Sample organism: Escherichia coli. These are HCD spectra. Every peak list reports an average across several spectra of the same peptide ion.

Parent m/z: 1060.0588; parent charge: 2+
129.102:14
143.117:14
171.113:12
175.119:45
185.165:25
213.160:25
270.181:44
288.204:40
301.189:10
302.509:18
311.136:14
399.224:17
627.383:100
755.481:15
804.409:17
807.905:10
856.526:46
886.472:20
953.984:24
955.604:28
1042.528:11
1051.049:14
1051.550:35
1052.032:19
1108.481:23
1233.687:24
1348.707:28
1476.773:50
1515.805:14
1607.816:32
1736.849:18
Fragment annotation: {"143.117": "int GL-CO", "171.113": "int GL", "175.119": "y1", "185.165": "a2", "213.160": "b2", "270.181": "b3", "288.204": "y2", "399.224": "int VGLE", "627.383": "y5", "755.481": "y6", "804.409": "y14++", "856.526": "y7", "953.984": "y17++", "1051.049": "prec-H2O++", "1051.550": "prec-NH3++", "1233.687": "y10", "1348.707": "y11", "1476.773": "y13", "1607.816": "y14", "1736.849": "y15"}
Sequences that fit:
1) IVGLEMGADDYVTKPLELR (prob. 0.99)
Modified residues: none
Calculated monoisotopic mass: 2118.1031 Da
Bond coverage: 12 of 18
Organism: Escherichia coli